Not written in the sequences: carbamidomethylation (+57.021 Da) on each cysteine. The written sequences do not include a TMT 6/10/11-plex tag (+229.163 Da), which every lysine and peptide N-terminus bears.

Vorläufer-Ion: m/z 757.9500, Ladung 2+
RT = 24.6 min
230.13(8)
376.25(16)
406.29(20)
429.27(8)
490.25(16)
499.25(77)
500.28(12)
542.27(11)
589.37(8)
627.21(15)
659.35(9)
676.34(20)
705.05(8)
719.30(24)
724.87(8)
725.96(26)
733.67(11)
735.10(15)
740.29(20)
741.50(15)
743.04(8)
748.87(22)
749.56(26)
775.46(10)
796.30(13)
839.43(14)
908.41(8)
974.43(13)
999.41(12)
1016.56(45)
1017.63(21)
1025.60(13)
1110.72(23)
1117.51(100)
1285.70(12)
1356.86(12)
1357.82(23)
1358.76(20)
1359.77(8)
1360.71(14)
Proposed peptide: PGDQLVSVNK
Confidence in the match: almost certain
Theoretical neutral mass: 1513.8870 Da; Explained intensity: 43%; Bonds covered: 7 of 9; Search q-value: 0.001; Source protein: Syntaxin-binding protein 4 (STXBP4, Q6ZWJ1); Organism: Homo sapiens; Observed mass: 1513.885 Da; Order taken from the database: P1-D3
Annotation: 376.25 is y(1); 490.25 is y(2); 499.25 is b(3); 500.28 is b(3) M+1; 589.37 is y(3); 627.21 is b(4); 659.35 is y(4)-NH3; 676.34 is y(4); 740.29 is b(5); 748.87 is precursor-H2O++; 775.46 is y(5); 839.43 is b(6); 908.41 is b(7)-H2O; 1016.56 is y(7); 1017.63 is y(7) M+1; 1025.60 is b(8)

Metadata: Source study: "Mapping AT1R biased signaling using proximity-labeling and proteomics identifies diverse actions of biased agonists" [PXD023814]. Taxonomy: Homo sapiens. Sample conditions: material: cells (streptavidin-enriched proximity-labeled proteins); genotype: doxycycline-inducible AT1R-APEX overexpression; extract: biotin-streptavidin enrichment; method: TMT multiplexed labeling, Orbitrap. Proteins were digested with trypsin. Fragmentation: CID. The fragment scans are low resolution (about ±0.5 m/z).